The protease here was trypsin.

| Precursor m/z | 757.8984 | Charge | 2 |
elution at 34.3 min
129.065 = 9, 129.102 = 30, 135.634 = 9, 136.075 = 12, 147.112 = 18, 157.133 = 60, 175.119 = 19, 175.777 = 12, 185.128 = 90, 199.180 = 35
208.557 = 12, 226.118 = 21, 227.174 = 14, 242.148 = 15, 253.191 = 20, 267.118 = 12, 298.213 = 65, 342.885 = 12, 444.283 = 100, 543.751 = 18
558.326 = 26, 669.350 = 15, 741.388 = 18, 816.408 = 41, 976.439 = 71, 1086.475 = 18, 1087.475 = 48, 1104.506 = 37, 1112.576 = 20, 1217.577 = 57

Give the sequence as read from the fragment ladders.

The precursor appears at m/z 757.8984 with charge 2+; its neutral mass is 1513.782 Da.

Start at 19.018 (water plus a proton) and follow the y series from the C-terminus:
y1 147.112: +128.094 = K
y? 444.283: +297.171 = a gap, not read here
y? 558.326: +114.043 = N
y? 816.408: +258.082 = a mass that would fit E + E
y? 976.439: +160.031 = C(+57.02)
y? 1104.506: +128.067 = Q
y? 1217.577: +113.071 = L/I
What remains between the final y ion and the whole peptide (MH+)? 297.21 = a gap, not read here

b ladder as read from the N-terminus, with a proton (1.007) as the base:
b2 185.128: +184.121 = possibly A + L/I (order not shown)
b3 298.213: +113.085 = L/I

The steps fix [184.121]LLQC(cam)[258.082]N[297.171]K, where a mass stands for residues that they leave open. Leu and Ile weigh the same, so both are written L.

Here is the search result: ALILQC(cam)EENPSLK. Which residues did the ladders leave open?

- AL: calculated 184.121, observed 184.121
- EE: calculated 258.085, observed 258.082
- PSL: calculated 297.169, observed 297.171
Total: 1513.781 Da calculated, 1513.782 Da from the precursor.

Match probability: 99%
Identified fragments: 129.102 [y1-18], 147.112 [y1], 157.133 [a2], 185.128 [b2], 199.180 [int. LI-28], 227.174 [int. LI], 242.148 [int. LQ], 298.213 [b3], 444.283 [y4], 543.751 [y9-18^2], 558.326 [y5], 669.350 [y6-18], 816.408 [y7], 976.439 [y8], 1086.475 [y9-18], 1087.475 [y9-17], 1104.506 [y9], 1217.577 [y10]